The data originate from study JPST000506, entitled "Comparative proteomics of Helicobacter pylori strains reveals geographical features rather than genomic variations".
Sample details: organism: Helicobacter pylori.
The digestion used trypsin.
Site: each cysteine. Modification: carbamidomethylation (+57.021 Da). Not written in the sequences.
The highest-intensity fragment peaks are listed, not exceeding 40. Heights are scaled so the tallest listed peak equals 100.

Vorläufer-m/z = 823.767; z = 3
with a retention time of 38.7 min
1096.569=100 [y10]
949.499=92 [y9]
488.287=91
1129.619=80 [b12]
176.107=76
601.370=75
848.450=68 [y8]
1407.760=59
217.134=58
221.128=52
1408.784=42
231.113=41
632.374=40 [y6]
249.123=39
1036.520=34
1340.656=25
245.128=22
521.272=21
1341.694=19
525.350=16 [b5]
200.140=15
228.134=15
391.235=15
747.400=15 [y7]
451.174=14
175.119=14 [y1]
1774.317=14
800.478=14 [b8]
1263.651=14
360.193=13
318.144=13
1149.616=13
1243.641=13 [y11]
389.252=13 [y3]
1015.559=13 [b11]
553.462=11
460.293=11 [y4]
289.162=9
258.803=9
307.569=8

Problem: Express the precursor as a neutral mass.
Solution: 2468.279 Da, i.e. (m/z − 1.00728) × 3.

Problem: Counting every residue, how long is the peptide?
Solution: Peptide length = 24 residues.

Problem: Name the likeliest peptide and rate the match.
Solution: GRVVIFGAGTGNPFFTTDTAATLR, confident

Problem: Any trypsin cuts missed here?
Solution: Cleavage was missed after R2, for a total of 1.

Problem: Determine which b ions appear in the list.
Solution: b5, b8, b11 and b12.

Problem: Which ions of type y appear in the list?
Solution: y1, y3, y4, y6, y7, y8, y9, y10 and y11.

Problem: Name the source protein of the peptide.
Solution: Uridylate kinase (pyrH, P56106, Helicobacter pylori), residues 128 to 151.